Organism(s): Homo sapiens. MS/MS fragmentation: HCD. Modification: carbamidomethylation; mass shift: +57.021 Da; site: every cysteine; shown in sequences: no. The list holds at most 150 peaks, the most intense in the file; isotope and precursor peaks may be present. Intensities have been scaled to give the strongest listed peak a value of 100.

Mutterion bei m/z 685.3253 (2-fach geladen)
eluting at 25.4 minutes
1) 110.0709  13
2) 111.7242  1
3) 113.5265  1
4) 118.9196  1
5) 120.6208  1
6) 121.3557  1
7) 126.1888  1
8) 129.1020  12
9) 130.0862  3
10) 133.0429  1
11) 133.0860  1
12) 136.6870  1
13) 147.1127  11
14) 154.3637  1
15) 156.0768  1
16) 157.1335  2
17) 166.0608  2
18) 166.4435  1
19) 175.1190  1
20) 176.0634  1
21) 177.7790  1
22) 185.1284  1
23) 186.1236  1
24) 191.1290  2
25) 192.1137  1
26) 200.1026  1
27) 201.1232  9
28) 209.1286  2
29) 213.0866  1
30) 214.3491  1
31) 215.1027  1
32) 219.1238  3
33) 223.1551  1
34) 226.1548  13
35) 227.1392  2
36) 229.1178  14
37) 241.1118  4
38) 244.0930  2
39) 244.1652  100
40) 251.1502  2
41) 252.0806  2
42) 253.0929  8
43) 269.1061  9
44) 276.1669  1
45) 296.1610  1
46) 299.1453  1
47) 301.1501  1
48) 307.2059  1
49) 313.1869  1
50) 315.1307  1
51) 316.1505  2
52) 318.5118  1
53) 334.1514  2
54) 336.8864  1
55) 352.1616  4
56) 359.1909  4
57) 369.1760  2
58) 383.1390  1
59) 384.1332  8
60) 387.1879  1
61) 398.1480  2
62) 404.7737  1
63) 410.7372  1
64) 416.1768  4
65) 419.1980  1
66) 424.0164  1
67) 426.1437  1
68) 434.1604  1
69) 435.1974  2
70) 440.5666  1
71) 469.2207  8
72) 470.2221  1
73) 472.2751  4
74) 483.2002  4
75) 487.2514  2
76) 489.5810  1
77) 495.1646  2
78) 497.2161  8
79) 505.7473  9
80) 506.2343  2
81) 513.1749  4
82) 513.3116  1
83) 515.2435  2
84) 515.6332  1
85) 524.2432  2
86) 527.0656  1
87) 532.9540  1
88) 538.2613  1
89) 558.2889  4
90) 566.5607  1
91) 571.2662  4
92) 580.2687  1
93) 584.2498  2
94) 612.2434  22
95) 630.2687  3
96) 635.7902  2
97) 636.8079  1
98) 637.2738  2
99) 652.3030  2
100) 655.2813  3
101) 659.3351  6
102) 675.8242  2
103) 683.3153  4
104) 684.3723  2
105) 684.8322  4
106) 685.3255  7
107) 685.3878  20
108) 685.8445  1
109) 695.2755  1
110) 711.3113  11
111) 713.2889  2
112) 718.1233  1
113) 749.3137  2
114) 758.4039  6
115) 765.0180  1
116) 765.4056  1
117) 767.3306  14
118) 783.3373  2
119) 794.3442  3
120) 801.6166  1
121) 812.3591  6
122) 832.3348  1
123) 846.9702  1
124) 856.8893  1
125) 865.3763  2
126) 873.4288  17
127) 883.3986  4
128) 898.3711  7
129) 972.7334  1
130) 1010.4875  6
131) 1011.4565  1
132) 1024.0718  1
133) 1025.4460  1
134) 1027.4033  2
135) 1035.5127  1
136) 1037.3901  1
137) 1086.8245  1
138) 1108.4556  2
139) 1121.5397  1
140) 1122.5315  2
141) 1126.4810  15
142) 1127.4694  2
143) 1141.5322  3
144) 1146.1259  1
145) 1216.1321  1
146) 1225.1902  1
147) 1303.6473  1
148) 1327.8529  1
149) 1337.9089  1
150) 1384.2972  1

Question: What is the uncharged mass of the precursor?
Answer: Applying (m/z − 1.00728) × 2 yields 1368.636 Da.

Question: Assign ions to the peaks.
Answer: 244.17: y2; 612.24: b5; 873.43: y8; 1126.48: b10; 229.12: b2; 110.07: immonium H; 226.15: y2-H2O; 129.10: y1-H2O; 147.11: y1; 711.31: b6; 269.11: int. MH; 505.75: y9++; 201.12: a2; 469.22: a4; 384.13: int. MHD; 497.22: b4; 253.09: int. HD; 685.33: parent++; 758.40: y7; 659.34: y6; 812.36: b7; 1010.49: y9; 558.29: y5; 571.27: y10++; 513.17: int. EMHD; 683.32: a6; 241.11: int. MH-CO; 352.16: int. HDV; 483.20: int. MHDV; 883.40: b8; 359.19: y3; 416.18: int. TAQD; 1141.53: y10; 130.09: y1-NH3; 794.34: b7-H2O; 244.09: int. QD; 316.15: int. DVT; 506.23: b9++; 635.79: y11++; 584.25: a5; 227.14: y2-NH3; 487.25: y4; 398.15: int. EMH; 1011.46: b9; 315.13: int. AQD; 470.22: a4 isotope; 215.10: int. DV; 200.10: int. AQ; 213.09: int. DP; 387.19: int. DVTA; 301.15: int. TAQ

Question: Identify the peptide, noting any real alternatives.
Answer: VEMHDVTAQDPK
Conf.: firm, 99%